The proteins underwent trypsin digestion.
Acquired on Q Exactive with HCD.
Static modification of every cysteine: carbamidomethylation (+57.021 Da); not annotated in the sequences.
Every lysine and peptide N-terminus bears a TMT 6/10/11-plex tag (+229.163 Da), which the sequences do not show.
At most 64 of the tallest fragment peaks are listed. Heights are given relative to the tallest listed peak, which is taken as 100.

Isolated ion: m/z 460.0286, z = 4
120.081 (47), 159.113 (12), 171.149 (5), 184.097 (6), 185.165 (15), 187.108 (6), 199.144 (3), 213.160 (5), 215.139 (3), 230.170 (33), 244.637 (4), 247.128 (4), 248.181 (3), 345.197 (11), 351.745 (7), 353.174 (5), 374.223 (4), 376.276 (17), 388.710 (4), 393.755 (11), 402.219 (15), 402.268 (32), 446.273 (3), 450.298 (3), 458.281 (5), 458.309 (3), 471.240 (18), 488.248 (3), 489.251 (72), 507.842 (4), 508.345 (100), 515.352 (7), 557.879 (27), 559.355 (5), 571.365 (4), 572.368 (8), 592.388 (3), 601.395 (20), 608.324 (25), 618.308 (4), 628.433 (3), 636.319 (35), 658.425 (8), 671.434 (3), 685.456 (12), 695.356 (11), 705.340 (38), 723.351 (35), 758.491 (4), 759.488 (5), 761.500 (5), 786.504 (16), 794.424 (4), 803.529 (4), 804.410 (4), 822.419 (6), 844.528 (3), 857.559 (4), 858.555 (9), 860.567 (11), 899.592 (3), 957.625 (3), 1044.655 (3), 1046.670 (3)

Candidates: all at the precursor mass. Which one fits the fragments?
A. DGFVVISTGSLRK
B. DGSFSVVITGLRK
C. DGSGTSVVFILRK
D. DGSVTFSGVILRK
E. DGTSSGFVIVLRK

DGSFSVVITGLRK (B). Matching the b and y ions to the spectrum gives 3 for A, 13 for B, 4 for C, 4 for D and 3 for E.

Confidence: firm
Ions assigned:
120.081  immonium F
159.113  internal SV-28
171.149  internal VV-28
185.165  internal VI-28
187.108  internal SV
199.144  internal VV
213.160  internal VI
215.139  internal IT
230.170  tag ion
345.197  b1
351.745  y4(2+)
374.223  a2
376.276  y1
393.755  y5-17(2+)
402.219  b2
402.268  y5(2+)
450.298  y6-17(2+)
471.240  b3-18
489.251  b3
508.345  y7(2+)
515.352  y2-17
557.879  y8(2+)
592.388  y9-18(2+)
601.395  y9(2+)
608.324  a4
618.308  b4-18
628.433  y3-17
636.319  b4
685.456  y4-17
695.356  a5
705.340  b5-18
723.351  b5
786.504  y5-17
794.424  a6
803.529  y5
804.410  b6-18
822.419  b6
899.592  y6-17